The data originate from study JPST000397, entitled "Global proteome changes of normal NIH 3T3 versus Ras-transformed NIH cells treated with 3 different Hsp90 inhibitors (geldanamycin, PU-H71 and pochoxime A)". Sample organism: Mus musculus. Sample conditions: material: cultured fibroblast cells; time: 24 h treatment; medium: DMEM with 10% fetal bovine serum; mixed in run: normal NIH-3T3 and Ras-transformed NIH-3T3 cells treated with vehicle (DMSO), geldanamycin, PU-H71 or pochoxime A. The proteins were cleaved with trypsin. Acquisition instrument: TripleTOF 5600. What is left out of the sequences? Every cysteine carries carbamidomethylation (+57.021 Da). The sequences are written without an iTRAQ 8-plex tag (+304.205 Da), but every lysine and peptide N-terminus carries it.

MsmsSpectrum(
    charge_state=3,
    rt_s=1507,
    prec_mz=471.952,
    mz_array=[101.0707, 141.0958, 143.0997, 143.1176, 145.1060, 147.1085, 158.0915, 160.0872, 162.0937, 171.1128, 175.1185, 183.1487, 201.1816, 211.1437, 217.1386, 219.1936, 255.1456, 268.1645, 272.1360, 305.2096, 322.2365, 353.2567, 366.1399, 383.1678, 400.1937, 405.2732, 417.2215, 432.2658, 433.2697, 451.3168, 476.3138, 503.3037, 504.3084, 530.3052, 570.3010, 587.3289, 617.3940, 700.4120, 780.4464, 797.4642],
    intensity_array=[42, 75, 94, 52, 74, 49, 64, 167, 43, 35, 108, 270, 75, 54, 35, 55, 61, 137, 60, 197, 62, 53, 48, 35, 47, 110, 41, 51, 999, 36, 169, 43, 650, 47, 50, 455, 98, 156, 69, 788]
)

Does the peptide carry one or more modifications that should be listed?
No reportable modification.

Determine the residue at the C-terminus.
Arginine (R)

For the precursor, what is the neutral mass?
The value is 1412.834 Da, the product of (m/z − 1.00728) and 3.

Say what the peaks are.
175.1185 → y1 +R
417.2215 → y3 +QN
530.3052 → y4 +L
587.3289 → y5 +G
700.4120 → y6 +I
797.4642 → y7 +P
433.2697 → b1 +Q
504.3084 → b2 +A
617.3940 → b3 +I
158.0915 → y1-NH3
272.1360 → y2-NH3
400.1937 → y3-NH3
570.3010 → y5-NH3
405.2732 → a1
476.3138 → a2
143.1176 → internal IG-CO
171.1128 → internal IG
183.1487 → internal IP-CO
211.1437 → internal IP
268.1645 → internal PIG
101.0707 → imm(Q)

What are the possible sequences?
QAIPIGLQNR
Certainty: secure, 99%

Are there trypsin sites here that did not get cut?
No, none.

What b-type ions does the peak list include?
b1, b2 and b3.

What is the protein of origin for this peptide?
Probable ATP-dependent RNA helicase DDX23 (Ddx23, D3Z0M9), residues 419 to 428.